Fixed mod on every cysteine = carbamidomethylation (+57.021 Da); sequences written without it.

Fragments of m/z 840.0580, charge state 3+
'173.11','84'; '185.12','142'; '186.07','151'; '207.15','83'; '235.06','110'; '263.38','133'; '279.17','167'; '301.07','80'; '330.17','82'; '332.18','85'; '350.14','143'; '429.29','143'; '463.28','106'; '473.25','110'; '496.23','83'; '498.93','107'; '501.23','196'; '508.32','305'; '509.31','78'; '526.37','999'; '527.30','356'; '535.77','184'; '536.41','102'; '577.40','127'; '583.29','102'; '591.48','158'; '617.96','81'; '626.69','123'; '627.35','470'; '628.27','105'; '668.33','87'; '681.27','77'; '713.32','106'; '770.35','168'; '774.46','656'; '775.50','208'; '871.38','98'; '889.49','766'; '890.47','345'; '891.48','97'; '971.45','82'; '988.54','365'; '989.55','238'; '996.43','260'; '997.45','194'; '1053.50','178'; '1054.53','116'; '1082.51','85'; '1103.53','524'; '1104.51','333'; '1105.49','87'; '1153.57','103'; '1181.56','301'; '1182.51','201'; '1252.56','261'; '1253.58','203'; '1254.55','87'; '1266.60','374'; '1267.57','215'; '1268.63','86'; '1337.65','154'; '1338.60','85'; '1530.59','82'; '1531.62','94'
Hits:
1) VTYHPDGPEGQAYDVDFTPPFR[+10.0083] (prob. 99%)
PTMs: a heavy SILAC label on R22
Chemical formula: C109[13C]6H158N24[15N]4O36
Neutral mass: 2517.152 Da
Residues the ladder does not order: V1-H4, P5-D6, P8-E9
Explained peaks:
* 173.11 = a2
* 185.12 = y1
* 332.18 = y2
* 429.29 = y3
* 473.25 = a4
* 498.93 = b9(2+)
* 501.23 = b4
* 508.32 = y4-H2O
* 526.37 = y4
* 527.30 = y4 M+1
* 591.48 = b11(2+)
* 617.96 = b12-H2O(2+)
* 626.69 = b12(2+)
* 627.35 = y5
* 628.27 = y5 M+1
* 713.32 = b6
* 770.35 = b7
* 774.46 = y6
* 775.50 = y6 M+1
* 871.38 = y7-H2O
* 889.49 = y7
* 890.47 = y7 M+1
* 971.45 = y8-NH3
* 988.54 = y8
* 989.55 = y8 M+1
* 996.43 = b9
* 997.45 = b9 M+1
* 1053.50 = b10
* 1054.53 = b10 M+1
* 1103.53 = y9
* 1104.51 = y9 M+1
* 1181.56 = b11
* 1182.51 = b11 M+1
* 1252.56 = b12
* 1253.58 = b12 M+1
* 1266.60 = y10
* 1267.57 = y10 M+1
* 1337.65 = y11
* 1338.60 = y11 M+1
* 1530.59 = b14
* 1531.62 = b14 M+1

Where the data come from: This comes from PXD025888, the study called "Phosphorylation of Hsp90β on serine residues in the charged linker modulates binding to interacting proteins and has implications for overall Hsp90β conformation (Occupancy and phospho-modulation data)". Species sampled: Homo sapiens. MS instrument: Orbitrap Fusion. Low-resolution MS/MS; allow 0.5 m/z on fragment masses.